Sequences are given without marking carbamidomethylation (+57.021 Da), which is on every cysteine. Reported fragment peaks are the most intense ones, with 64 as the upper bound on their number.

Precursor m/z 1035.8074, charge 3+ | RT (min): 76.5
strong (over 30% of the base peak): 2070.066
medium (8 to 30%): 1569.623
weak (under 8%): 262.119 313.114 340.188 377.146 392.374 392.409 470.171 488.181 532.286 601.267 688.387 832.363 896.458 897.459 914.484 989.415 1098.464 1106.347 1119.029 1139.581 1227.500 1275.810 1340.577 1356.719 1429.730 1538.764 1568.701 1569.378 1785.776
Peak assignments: 832.36 = y7, 1098.46 = y9 +HE, 1227.50 = y10 +E, 1340.58 = y11 +L, 1568.70 = y13 +DL, 1119.03 = y19++, 262.12 = b2 +FN, 377.15 = b3 +D
Best hit: FNDTYVEPIELTDDLLEHECFGGTYK
Reliability: 90%
Modified residues: only the fixed ones
Precursor mass error: +1.4 ppm
Matched intensity: 10%
Residues the ladder does not order: F1-N2, T4-E7, P8-D13, D14-L15, H18-E19, C20-K26

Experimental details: In terms of species, the sample is from Schistosoma mansoni. Conditions of this sample: material: esophageal fragment; time: adult, 45 days after mouse infection. Protease: trypsin.